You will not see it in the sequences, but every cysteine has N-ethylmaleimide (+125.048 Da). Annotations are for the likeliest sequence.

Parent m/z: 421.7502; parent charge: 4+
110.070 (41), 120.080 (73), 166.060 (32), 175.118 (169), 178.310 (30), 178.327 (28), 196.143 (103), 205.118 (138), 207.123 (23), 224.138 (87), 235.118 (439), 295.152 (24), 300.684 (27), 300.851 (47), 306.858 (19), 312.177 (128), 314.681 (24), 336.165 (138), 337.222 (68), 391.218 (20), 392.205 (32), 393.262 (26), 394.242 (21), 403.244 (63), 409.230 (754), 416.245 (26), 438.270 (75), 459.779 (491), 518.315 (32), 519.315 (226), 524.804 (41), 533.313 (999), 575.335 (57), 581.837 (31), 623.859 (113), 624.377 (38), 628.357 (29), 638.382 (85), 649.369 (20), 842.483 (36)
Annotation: immonium H = 110.070; immonium F = 120.080; y1 = 175.118; y3 2+ = 205.118; internal PH-CO = 207.123; b2-H2O = 224.138; internal PH = 235.118; y2-NH3 = 295.152; y2 = 312.177; b3-H2O = 337.222; y3-H2O = 391.218; y3-NH3 = 392.205; y3 = 409.230; y10 3+ = 416.245; b4 = 438.270; b8 2+ = 459.779; y8 2+ = 518.315; y13 3+ = 519.315; b9-NH3 2+ = 524.804; b9 2+ = 533.313; y9 2+ = 575.335; b10 2+ = 581.837; y10 2+ = 623.859; internal PNLRF = 628.357; b11 2+ = 638.382; b6 = 649.369
Top hit: QLLT(-18.01)PNLRFPLPHR [80%]
Measured neutral mass: 1682.972 Da

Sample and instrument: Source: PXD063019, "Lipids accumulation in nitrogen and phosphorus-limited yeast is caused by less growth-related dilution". Species in the dataset: Yarrowia lipolytica and Rhodotorula toruloides. Experimental condition: strain: IFO0880; material: cells; method: label-free data-dependent acquisition, Orbitrap Fusion Lumos. The protease used was trypsin. Fragmentation method: HCD.